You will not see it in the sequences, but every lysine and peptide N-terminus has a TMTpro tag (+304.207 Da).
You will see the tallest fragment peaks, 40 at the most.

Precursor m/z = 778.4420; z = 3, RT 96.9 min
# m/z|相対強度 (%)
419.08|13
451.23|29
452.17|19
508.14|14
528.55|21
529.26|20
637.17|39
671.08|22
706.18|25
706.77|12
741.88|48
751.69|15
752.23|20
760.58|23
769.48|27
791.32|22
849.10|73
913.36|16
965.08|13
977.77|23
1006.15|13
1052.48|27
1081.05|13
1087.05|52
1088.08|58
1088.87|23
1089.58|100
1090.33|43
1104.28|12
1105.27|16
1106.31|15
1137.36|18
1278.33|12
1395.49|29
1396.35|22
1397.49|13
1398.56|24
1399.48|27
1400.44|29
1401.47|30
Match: TFAKPEEAVDEGK - 0.99
Modified residues: only the fixed ones
Chemical formula: C86[13C]21H172N18[15N]6O32
Calculated mass: 2332.3096 Da
Backbone bonds with an ion: 6 of 12
Neutral mass: 2332.304 Da
Labelled peaks: 451.23: y1 +K, 508.14: y2 +G, 637.17: y3 +E, 752.23: y4 +D, 706.18: b7^2, 741.88: b8^2 +A, 791.32: b9^2 +V, 849.10: b10^2 +D, 913.36: b11^2 +E

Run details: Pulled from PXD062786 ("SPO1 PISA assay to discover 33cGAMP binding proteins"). The sample originates from Bacillus phage SPO1. Sample conditions: material: phage-infected cell lysate; extract: soluble protein after heat treatment (PISA); multiplexed conditions: buffer control, 3′3′-cGAMP 200 µM, 3′3′-cGG 200 µM; heat gradient 48–58 °C. Digestion was done with trypsin. Instrument and fragmentation method: Orbitrap Eclipse, CID. Fragment m/z values are accurate only to about 0.5.